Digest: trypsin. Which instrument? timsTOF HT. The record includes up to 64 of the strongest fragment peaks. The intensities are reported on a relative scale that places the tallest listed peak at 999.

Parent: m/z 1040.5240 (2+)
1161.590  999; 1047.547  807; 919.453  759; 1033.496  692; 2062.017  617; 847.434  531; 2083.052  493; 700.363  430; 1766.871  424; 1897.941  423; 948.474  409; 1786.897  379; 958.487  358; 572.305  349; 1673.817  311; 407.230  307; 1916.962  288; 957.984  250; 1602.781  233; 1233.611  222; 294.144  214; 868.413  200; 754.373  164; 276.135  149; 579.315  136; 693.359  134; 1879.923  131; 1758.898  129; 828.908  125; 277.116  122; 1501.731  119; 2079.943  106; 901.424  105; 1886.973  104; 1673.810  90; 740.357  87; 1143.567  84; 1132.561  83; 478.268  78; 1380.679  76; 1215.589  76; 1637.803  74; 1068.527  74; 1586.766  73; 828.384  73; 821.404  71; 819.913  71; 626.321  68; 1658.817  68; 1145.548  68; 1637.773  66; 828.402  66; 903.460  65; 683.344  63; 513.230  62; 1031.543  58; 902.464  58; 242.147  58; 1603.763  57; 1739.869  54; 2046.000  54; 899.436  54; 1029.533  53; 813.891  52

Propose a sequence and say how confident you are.
SKENIQFTVNPENTALQF (secure)

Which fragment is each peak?
1161.590 b10, 1047.547 b9, 919.453 y8, 1033.496 y9, 847.434 b7, 700.363 b6, 1897.941 b17-NH3, 948.474 b8, 1786.897 b16, 958.487 b17 2+ iso1, 572.305 b5, 407.230 y3, 957.984 b17 2+, 1602.781 b14, 1233.611 y11, 294.144 y2, 276.135 y2-H2O, 579.315 y5, 693.359 y6, 1758.898 a16, 828.908 b15-H2O 2+ iso1, 277.116 y2-NH3, 1501.731 b13, 1673.810 b15, 1132.561 y10, 478.268 y4, 1380.679 y12, 828.402 b15-H2O 2+, 513.230 int(PENTA), 1029.533 b9-H2O

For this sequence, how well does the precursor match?
The expected m/z is 1040.5209, making the error +3.0 ppm.